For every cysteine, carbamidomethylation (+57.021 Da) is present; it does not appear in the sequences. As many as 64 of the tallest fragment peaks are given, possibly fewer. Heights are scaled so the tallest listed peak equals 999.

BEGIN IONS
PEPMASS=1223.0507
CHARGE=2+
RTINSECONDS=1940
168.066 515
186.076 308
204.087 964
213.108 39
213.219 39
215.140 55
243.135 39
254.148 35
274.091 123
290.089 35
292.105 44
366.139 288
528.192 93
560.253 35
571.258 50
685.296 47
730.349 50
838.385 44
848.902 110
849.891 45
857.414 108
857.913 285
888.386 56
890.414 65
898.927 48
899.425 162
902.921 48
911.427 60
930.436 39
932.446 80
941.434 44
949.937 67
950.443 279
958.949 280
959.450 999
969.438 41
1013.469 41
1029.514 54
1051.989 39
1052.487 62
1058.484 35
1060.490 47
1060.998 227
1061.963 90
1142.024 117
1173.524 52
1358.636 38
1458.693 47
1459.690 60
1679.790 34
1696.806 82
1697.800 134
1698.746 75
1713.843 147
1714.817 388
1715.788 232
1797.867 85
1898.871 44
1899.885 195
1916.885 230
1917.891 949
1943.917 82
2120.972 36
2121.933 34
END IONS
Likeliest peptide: ELTDTGKNAVNCTYK carrying about 730 Da of N-glycan of unsettled composition, taking the precursor as the M+1 isotope peak (fairly confident, 90%)
Fragment ions:
m/z 168.066: ox HexNAc-2H2O
m/z 186.076: ox HexNAc-H2O
m/z 204.087: ox HexNAc
m/z 215.140: a2+
m/z 243.135: b2+
m/z 366.139: ox HexHexNAc
m/z 528.192: ox Hex2HexNAc
m/z 560.253: b5+
m/z 571.258: y4+
m/z 685.296: y5+
m/z 838.385: y7-NH3+
m/z 857.414: Y0++
m/z 930.436: b9+
m/z 958.949: Y1++
m/z 969.438: y8+
m/z 1029.514: b10+
m/z 1060.490: Y2++
m/z 1916.885: Y1+

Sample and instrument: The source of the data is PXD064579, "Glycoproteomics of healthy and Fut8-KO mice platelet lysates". Organism(s): Mus musculus. Enzymatic digestion was performed using trypsin. The spectra come from Orbitrap Exploris 480, and fragmentation was by HCD.